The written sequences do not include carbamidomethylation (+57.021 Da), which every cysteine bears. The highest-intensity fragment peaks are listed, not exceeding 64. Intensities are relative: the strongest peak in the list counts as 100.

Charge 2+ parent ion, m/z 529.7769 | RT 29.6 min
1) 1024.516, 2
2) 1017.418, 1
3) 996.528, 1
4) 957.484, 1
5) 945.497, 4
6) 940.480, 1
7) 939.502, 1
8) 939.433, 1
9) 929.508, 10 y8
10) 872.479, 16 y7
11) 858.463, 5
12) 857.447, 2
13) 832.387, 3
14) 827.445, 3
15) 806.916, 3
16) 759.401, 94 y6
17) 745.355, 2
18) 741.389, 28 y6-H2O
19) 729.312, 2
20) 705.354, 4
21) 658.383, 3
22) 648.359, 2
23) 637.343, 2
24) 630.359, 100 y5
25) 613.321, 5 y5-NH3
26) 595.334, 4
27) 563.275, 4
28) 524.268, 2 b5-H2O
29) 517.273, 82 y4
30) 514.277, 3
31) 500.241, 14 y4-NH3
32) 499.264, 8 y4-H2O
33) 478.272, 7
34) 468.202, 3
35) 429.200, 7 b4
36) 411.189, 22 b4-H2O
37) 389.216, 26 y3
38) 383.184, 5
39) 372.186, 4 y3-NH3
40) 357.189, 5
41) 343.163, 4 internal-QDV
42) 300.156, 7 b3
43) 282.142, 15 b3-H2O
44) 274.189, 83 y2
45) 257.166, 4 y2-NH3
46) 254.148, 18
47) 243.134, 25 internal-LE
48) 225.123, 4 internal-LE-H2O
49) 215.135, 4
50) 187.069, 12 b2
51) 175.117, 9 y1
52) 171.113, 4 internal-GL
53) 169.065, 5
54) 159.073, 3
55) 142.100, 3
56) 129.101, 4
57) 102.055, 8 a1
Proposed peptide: EGLEIQDVR
Confidence: secure
Modifications: none | Molecular formula: C44H75N13O17 | Calculated monoisotopic mass: 1057.5404 Da | Error: -1.1 ppm | Share of listed intensity explained: 84% | Bond coverage: 8 of 8 | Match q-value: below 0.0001 | Observed mass: 1057.539 Da | Order taken from the database: none

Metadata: Taxon: Cyprinus carpio. The sample: material: skin mucus; treatment: Ichthyophthirius multifiliis exposure by cohabitation; time: 9 days post-exposure; group: exposed 9 days. Enzymatic digestion was performed using trypsin. Measurements were performed with TripleTOF 5600 as the instrument.